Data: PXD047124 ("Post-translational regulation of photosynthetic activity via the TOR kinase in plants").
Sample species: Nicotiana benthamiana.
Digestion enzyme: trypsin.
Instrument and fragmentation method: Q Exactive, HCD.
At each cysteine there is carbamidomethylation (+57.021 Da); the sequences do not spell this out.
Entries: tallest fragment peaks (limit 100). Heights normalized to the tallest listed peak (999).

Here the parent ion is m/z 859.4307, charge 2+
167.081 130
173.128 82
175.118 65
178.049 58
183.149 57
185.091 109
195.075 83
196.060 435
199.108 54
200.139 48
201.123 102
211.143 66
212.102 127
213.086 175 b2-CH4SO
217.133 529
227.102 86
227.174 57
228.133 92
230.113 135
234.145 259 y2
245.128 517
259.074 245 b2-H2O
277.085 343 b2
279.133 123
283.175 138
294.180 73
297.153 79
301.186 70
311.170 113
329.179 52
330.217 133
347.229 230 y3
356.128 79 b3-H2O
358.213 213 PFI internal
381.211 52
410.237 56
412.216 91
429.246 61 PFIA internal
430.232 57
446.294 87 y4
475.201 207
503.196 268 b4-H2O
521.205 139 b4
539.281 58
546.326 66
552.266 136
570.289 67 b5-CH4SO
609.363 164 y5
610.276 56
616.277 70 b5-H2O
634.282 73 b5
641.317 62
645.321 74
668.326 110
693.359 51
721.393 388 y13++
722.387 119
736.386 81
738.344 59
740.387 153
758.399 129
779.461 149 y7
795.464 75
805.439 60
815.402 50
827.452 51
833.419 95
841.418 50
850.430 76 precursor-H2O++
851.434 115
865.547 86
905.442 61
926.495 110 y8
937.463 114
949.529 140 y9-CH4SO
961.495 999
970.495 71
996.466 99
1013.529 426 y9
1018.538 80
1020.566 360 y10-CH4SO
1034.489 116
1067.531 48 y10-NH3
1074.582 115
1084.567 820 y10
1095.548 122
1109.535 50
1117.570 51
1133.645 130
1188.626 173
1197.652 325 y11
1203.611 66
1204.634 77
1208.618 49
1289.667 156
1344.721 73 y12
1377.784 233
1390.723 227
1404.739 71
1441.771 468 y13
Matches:
1. EM(ox)PFIASM(ox)GIYVISK (near certain, 99%)
Elemental formula: C78H124N16O23S2 | Theoretical neutral mass: 1716.8467 Da | Mass error: +0.1 ppm | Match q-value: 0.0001 | Measured neutral mass: 1716.847 Da | Order not fixed by the main ion series: E1-M2, G9-I10, S14-K15